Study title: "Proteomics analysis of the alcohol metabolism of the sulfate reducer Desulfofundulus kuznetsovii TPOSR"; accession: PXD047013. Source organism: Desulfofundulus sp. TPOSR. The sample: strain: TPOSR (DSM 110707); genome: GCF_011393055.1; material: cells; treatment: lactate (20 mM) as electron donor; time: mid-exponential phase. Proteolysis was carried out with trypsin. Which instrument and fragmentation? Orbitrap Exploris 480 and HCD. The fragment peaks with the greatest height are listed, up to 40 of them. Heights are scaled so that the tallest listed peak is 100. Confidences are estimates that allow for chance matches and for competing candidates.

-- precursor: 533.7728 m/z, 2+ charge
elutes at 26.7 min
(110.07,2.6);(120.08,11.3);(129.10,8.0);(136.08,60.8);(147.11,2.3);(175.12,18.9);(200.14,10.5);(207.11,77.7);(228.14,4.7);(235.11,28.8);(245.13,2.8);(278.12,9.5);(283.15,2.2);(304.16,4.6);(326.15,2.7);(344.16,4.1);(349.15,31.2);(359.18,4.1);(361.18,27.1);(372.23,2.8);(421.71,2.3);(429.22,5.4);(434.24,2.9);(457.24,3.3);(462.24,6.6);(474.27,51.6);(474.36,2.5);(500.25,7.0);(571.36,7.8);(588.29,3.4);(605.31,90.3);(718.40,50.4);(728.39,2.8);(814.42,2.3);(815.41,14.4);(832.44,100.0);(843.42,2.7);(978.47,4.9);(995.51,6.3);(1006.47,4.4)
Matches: {"AYNLMIGER": "99%"}
Modified residues: none
Calculated monoisotopic mass: 1065.5277 Da
Intensity explained: 90%
Cleavages seen: 8 of 8
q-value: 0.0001
Source protein: Cell shape-determining protein MreB (mreB, A0A1M6FJQ7)
Protein positions: 198-206
Order taken from the database: none
Peak labels:
136.08 Y immonium
175.12 y1
200.14 int. NL-CO
207.11 a2
228.14 int. NL
235.11 b2
245.13 int. LM
278.12 int. YN
304.16 y2
344.16 y3-NH3
349.15 b3
359.18 int. NLM
361.18 y3
434.24 a4
457.24 y4-NH3
462.24 b4
474.27 y4
588.29 y5-NH3
605.31 y5
718.40 y6
814.42 y7-H2O
815.41 y7-NH3
832.44 y7
978.47 y8-NH3
995.51 y8